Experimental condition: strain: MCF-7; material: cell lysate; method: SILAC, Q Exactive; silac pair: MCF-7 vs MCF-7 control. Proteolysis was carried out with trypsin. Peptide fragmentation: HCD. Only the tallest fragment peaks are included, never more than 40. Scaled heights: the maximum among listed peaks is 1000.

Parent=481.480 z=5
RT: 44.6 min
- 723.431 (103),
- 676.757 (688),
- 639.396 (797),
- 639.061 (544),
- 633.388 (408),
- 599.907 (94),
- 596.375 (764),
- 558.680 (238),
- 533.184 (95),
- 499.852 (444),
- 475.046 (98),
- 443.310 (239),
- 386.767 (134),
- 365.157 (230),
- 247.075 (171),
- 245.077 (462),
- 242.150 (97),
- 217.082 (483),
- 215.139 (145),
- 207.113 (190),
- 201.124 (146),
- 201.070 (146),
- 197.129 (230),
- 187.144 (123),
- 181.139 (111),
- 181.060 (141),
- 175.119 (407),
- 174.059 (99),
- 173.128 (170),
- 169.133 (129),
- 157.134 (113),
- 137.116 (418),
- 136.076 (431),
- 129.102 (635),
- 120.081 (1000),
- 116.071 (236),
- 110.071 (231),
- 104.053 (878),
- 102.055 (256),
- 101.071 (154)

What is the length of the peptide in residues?
Peptide length = 20 residues.

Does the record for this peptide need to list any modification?
No.

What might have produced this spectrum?
MDELQLFRGDTVLLKGKKRR
Estimated probability: 99%

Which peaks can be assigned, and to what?
101.07 (immonium Q) | 102.06 (immonium E) | 104.05 (immonium M) | 120.08 (immonium F) | 173.13 (internal TV-CO) | 175.12 (y1) | 201.12 (internal TV) | 217.08 (internal DT) | 242.15 (internal LQ) | 245.08 (internal DE) | 247.08 (b2) | 386.77 (y6²⁺) | 443.31 (y7²⁺) | 499.85 (y8²⁺) | 558.68 (y14³⁺) | 596.38 (y15³⁺) | 599.91 (y10²⁺) | 639.06 (y16³⁺) | 639.40 (y16³⁺ 13C) | 676.76 (y17³⁺)

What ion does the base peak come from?
m/z 120.081 is immonium F: the immonium ion of phenylalanine.

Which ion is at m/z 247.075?
For m/z 247.075, the assignment is b2: the first 2 residues (MD), charge 1+.